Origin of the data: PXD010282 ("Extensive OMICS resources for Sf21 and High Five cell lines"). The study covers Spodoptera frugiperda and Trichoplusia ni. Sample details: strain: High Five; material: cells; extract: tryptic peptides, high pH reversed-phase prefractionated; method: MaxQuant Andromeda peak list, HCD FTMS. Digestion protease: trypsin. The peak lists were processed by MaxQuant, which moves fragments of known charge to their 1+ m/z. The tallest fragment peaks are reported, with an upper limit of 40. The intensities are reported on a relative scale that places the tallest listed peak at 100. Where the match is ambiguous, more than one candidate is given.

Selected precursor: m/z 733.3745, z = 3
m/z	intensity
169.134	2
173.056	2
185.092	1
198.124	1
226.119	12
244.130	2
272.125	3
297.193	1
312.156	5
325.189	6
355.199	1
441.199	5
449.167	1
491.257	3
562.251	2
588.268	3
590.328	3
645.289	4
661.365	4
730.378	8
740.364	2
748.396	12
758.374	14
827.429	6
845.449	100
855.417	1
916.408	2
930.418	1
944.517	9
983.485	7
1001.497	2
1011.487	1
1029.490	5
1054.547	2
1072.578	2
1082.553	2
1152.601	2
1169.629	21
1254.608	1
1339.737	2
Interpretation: DGVPVDEFGLPQVPSAVQTSR, 0.99
PTMs: none | Elemental formula: C96H152N26O33 | Calculated monoisotopic mass: 2197.1015 Da | Error: +0.1 ppm | Explained intensity: 82% | Cleavages seen: 12 of 20 | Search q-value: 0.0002 | Protein match: Charged multivesicular body protein 5 (LOC113500418, A0A7E5W941) | Protein's organism: Trichoplusia ni | Precursor neutral mass: 2197.102 Da
Fragment assignments:
169.134	2	unassigned
173.056	2	b2+
185.092	1	int PS
198.124	1	int PQ-CO
226.119	12	int PQ
244.130	2	a3+
272.125	3	b3+
297.193	1	unassigned
312.156	5	int PVD
325.189	6	int PQV
355.199	1	int VPSA
441.199	5	int PVDE
449.167	1	int DEFG
491.257	3	y4+
562.251	2	unassigned
588.268	3	int PVDEF
590.328	3	y5+
645.289	4	int PVDEFG
661.365	4	y6+
730.378	8	unassigned
740.364	2	unassigned
748.396	12	y7+
758.374	14	unassigned
827.429	6	unassigned
845.449	100	y8+
855.417	1	unassigned
916.408	2	b9+
930.418	1	unassigned
944.517	9	y9+
983.485	7	unassigned
1001.497	2	a10+
1011.487	1	b10-H2O+
1029.490	5	b10+
1054.547	2	unassigned
1072.578	2	y10+
1082.553	2	unassigned
1152.601	2	y11-NH3+
1169.629	21	y11+
1254.608	1	b12+
1339.737	2	y13+